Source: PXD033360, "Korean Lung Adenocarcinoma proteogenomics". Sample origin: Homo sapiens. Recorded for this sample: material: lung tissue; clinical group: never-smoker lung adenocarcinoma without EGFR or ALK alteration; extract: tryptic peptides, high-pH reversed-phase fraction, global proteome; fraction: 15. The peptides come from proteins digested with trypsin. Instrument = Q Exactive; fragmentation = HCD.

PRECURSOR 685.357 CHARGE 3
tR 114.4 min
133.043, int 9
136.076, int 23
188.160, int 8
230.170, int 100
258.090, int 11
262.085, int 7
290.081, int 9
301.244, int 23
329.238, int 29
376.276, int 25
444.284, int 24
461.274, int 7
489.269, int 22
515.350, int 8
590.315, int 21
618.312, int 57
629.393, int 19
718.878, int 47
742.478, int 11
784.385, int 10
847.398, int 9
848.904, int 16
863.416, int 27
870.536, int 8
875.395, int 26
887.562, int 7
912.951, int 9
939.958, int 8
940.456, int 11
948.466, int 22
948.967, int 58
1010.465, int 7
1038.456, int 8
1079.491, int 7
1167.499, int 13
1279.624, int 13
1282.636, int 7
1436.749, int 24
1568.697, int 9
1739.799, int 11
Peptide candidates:
1. (+229.16)-VC(+57.02)EPC(+57.02)YEQLNRK(+229.16), 0.99
Elemental formula: C82[13C]8H146N22[15N]2O26S2; Matched intensity: 75%; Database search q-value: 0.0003; Stretches of unproven order: P4-C5, Q8-R11
Annotation:
- y1, 376.276
- y5, 887.562
- y5++, 444.284
- y9, 1436.749
- y9++, 718.878
- y11++, 863.416
- b1, 329.238
- b2, 489.269
- b3, 618.312
- b5, 875.395
- b6, 1038.456
- b7, 1167.499
- y2-NH3, 515.350
- y3-NH3, 629.393
- y4-NH3, 742.478
- y5-NH3, 870.536
- a1, 301.244
- a2, 461.274
- a3, 590.315
- a5, 847.398
- a6, 1010.465
- internal PC(+57.02), 258.090
- internal C(+57.02)E-CO, 262.085
- internal C(+57.02)E, 290.081
- imm C(cam), 133.043
- imm Y, 136.076
- whole tag, 230.170